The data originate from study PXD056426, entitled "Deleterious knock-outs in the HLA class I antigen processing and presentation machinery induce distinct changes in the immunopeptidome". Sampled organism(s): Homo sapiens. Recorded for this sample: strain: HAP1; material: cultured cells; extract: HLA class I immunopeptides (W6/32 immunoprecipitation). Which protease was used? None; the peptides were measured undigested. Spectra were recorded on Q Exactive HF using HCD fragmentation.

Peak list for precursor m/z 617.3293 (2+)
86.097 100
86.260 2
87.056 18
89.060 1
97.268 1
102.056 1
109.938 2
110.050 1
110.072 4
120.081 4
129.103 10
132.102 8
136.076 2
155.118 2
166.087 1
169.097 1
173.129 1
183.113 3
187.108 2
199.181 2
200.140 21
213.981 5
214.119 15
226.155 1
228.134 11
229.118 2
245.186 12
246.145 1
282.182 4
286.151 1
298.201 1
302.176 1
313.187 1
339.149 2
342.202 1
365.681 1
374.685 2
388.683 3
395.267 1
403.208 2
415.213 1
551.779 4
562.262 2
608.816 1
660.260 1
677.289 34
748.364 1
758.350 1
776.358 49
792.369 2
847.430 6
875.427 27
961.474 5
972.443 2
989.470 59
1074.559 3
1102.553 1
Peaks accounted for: y1 (132.10), y2 (245.19), b2 (286.15), b4 (562.26), b5 (677.29), b5(2+) (339.15), b6 (776.36), b6(2+) (388.68), b7 (875.43), b8 (989.47), b9 (1102.55), b9(2+) (551.78), y3-NH3 (342.20), b3-H2O (415.21), b5-NH3 (660.26), b6-H2O (758.35), b8-NH3 (972.44), a6 (748.36), a7 (847.43), a8 (961.47), a9 (1074.56), p-NH3(2+) (608.82), internal NI-CO (200.14), internal VN (214.12), internal NI (228.13), internal VVN (313.19), imm L/I (86.10), imm N (87.06), imm E (102.06), imm F (120.08)
Best candidate: REFEDVVNIL, 0.99
Molecular formula: C55H88N14O18
Calculated mass: 1232.6401 Da
Error: +3.2 ppm
Explained intensity: 87%
Bond coverage: 7 of 9
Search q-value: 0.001
Protein: Protein TASOR (TASOR, Q9UK61)
Position in protein: 121-130
Taxon: Homo sapiens
Observed mass: 1232.644 Da